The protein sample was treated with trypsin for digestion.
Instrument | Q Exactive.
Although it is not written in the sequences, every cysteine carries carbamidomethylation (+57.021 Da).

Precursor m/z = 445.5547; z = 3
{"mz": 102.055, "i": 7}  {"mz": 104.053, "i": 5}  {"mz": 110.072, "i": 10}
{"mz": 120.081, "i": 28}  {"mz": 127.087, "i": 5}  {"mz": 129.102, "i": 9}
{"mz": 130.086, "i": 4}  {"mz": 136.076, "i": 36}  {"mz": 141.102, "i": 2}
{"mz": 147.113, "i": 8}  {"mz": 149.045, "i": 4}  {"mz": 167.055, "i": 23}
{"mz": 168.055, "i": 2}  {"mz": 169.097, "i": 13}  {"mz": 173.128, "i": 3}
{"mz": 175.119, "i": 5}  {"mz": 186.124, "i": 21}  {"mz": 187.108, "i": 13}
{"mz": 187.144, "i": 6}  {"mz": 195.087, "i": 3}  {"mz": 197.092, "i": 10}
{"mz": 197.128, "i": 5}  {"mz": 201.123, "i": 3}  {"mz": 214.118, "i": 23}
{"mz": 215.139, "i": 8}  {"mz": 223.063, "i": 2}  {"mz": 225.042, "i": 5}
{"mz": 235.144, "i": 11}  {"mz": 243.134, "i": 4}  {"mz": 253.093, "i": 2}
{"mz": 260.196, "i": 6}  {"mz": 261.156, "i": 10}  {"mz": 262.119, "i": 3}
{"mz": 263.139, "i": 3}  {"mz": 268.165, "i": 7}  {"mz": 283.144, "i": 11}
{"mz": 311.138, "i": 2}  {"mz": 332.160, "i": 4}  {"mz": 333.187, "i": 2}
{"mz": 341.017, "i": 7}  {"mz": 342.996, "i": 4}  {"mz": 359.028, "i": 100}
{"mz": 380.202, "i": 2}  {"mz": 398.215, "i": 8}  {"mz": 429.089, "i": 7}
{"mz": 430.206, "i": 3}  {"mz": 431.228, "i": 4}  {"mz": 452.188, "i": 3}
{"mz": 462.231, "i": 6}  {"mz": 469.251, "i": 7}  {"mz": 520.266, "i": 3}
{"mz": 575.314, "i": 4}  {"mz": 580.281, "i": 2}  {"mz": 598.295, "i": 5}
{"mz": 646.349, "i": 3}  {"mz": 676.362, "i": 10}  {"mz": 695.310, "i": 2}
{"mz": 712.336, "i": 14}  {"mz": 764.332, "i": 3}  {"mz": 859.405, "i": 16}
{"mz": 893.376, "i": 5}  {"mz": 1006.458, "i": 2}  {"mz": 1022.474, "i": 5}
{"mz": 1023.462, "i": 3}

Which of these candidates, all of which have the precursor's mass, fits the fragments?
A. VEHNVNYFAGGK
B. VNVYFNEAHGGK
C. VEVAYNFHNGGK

Answer: B
The number of matched b and y ions is 2 for A, 10 for B and 2 for C.

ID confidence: 0.99
Peak labels: 147.113 = y1; 261.156 = y3; 398.215 = y4; 469.251 = y5; 598.295 = y6; 712.336 = y7; 859.405 = y8; 430.206 = y8^2+; 1022.474 = y9; 214.118 = b2; 129.102 = y1-18; 130.086 = y1-17; 187.108 = y2-17; 380.202 = y4-18; 580.281 = y6-18; 695.310 = y7-17; 197.092 = b2-17; 186.124 = a2; 195.087 = HG internal; 235.144 = VY-28 internal; 262.119 = FN internal; 263.139 = VY internal; 283.144 = YF-28 internal; 311.138 = YF internal; 452.188 = NEAH internal; 102.055 = immonium E; 110.072 = immonium H; 120.081 = immonium F; 136.076 = immonium Y